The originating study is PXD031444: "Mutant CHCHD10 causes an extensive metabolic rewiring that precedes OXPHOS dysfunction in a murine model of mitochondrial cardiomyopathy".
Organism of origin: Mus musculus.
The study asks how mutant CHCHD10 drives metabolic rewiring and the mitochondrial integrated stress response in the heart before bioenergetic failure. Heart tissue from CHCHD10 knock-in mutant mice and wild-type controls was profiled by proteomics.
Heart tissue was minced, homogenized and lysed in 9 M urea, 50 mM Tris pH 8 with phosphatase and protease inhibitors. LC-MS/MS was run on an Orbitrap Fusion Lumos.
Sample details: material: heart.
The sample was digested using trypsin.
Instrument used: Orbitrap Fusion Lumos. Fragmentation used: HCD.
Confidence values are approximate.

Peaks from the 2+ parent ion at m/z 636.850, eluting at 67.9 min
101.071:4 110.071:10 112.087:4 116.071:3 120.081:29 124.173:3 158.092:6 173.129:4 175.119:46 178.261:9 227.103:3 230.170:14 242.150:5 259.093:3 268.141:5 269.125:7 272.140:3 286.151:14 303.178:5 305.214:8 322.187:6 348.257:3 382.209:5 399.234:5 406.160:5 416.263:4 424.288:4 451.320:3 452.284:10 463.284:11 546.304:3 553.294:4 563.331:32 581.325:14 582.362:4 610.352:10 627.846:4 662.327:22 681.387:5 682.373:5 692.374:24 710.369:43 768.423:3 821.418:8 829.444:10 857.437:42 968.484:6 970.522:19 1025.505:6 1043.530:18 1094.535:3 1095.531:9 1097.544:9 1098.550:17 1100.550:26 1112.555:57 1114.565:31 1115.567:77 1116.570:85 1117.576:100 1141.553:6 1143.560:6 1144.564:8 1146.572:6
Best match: (+304.21)-FEEFLQR
Chance of being right: 0.99
Competing matches: n/a
Elemental formula: C53[13C]7H90N12[15N]2O16 | Intensity explained: 36% | Bond coverage: 6 of 6 | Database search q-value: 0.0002 | Neutral mass: 1271.685 Da | Residues the ladder does not order: none
Peak assignments:
101.071 4 imm(Q)
110.071 10 unassigned
112.087 4 imm(R-17)
116.071 3 unassigned
120.081 29 imm(F)
124.173 3 unassigned
158.092 6 y1-17
173.129 4 unassigned
175.119 46 y1
178.261 9 unassigned
227.103 3 unassigned
230.170 14 unassigned
242.150 5 unassigned
259.093 3 unassigned
268.141 5 unassigned
269.125 7 unassigned
272.140 3 unassigned
286.151 14 y2-17
303.178 5 y2
305.214 8 intact tag
322.187 6 unassigned
348.257 3 unassigned
382.209 5 unassigned
399.234 5 y3-17
406.160 5 int(EEF)
416.263 4 y3
424.288 4 a1
451.320 3 unassigned
452.284 10 b1
463.284 11 unassigned
546.304 3 y4-17
553.294 4 unassigned
563.331 32 y4
581.325 14 b2
582.362 4 unassigned
610.352 10 unassigned
627.846 4 parent-18^2
662.327 22 unassigned
681.387 5 unassigned
682.373 5 a3
692.374 24 y5
710.369 43 b3
768.423 3 unassigned
821.418 8 y6
829.444 10 a4
857.437 42 b4
968.484 6 unassigned
970.522 19 b5
1025.505 6 unassigned
1043.530 18 unassigned
1094.535 3 unassigned
1095.531 9 unassigned
1097.544 9 unassigned
1098.550 17 unassigned
1100.550 26 unassigned
1112.555 57 unassigned
1114.565 31 unassigned
1115.567 77 unassigned
1116.570 85 unassigned
1117.576 100 unassigned
1141.553 6 unassigned
1143.560 6 unassigned
1144.564 8 unassigned
1146.572 6 unassigned
Likely interfering peptide: (+304.21)-GTFASLSELHC(+57.02)DK(+304.21)LHVDPENFR (5+), giving 322.187 [y2]; 463.284 [b2]; 610.352 [b3]; 662.327 [y5]; 681.387 [b4]; 768.423 [b5]